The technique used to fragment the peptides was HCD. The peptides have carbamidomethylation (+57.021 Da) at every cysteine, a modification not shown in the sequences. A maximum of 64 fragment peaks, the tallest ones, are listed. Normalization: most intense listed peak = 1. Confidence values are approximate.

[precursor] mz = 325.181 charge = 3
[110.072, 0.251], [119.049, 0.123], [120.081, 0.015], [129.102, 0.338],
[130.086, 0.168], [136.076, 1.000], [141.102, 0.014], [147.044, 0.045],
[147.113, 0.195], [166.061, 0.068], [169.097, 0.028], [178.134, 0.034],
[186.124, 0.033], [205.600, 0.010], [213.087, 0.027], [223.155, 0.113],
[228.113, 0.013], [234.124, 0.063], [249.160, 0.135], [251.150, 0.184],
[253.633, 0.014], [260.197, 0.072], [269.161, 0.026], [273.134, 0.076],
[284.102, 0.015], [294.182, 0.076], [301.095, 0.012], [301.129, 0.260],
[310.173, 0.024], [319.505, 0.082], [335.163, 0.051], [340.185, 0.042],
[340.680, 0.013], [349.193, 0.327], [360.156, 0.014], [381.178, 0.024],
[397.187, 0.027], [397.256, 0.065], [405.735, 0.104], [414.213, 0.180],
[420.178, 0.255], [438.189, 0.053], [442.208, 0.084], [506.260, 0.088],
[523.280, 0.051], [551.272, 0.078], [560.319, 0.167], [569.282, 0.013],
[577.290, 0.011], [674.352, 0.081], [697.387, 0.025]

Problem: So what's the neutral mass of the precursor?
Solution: The expression (m/z − 1.00728) × 3 evaluates to 972.521 Da.

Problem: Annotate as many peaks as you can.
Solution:
ion	m/z
y1	147.113
y2	260.197
y3	397.256
y4	560.319
y5^2	349.193
y6^2	405.735
b3	414.213
y1-H2O	129.102
y1-NH3	130.086
y5-NH3^2	340.680
a2	249.160
prec-NH3^3	319.505
internal-LH-CO	223.155
internal-LH	251.150
internal-HY-CO	273.134
internal-HY	301.129
internal-HYH	438.189
internal-LHYH	551.272
immonium H	110.072
immonium Y	136.076

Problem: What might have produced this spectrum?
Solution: YLHYHIK
ID confidence: 0.99

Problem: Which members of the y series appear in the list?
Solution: y1, y2, y3, y4, y5 and y6.